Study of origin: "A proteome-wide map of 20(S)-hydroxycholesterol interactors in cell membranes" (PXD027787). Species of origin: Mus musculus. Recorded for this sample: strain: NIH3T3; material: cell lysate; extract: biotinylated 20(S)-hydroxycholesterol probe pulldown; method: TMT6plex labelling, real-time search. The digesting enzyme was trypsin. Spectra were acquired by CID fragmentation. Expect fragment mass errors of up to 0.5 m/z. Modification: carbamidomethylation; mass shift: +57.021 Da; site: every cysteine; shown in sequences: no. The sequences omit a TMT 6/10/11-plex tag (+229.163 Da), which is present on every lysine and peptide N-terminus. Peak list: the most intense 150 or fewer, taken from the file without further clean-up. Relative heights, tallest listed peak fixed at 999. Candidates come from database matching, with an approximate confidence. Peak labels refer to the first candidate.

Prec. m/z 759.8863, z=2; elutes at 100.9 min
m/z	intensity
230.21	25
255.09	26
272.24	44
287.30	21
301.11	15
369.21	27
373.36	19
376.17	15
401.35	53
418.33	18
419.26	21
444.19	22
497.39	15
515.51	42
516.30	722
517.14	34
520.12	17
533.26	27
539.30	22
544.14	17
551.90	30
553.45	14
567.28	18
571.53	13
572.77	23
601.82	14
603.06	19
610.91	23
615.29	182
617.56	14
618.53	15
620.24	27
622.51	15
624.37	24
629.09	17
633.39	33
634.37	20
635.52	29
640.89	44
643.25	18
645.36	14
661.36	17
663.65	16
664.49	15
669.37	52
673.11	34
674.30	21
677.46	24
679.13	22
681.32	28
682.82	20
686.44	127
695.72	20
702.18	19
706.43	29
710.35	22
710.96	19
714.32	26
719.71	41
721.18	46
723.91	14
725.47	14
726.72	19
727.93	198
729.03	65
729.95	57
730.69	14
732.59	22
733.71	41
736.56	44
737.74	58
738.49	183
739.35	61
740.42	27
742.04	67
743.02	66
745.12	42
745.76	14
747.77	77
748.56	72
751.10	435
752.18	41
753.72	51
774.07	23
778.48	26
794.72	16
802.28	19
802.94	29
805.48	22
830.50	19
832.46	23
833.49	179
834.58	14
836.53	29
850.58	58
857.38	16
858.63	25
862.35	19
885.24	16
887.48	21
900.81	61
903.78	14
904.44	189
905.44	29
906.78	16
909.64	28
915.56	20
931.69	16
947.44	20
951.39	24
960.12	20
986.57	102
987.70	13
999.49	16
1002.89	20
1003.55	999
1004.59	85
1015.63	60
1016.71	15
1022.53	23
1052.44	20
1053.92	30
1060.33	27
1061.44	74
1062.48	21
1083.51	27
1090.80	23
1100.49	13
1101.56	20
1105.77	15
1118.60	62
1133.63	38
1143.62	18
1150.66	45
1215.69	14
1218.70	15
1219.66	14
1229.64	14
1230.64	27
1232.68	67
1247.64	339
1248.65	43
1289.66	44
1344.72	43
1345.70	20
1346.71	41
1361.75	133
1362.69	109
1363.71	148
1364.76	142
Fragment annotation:
272.24,y2
287.30,b1
369.21,y3-NH3
401.35,b2
516.30,b3
517.14,b3 iso1
533.26,y4
615.29,b4
686.44,y5 or b5
751.10,p-H2O++
805.48,a6
833.49,y6 or b6
887.48,y7-NH3
904.44,y7
905.44,y7 iso1
986.57,b7
987.70,b7 iso1
1003.55,y8
1004.59,y8 iso1
1118.60,y9
1133.63,b8
1230.64,b9-NH3
1232.68,y10
1247.64,b9
1248.65,b9 iso1
1344.72,b10
1345.70,b10 iso1
Sequences that fit:
- GNDVAFH[+15.9949]FNPR	0.70
Precursor neutral mass: 1517.758 Da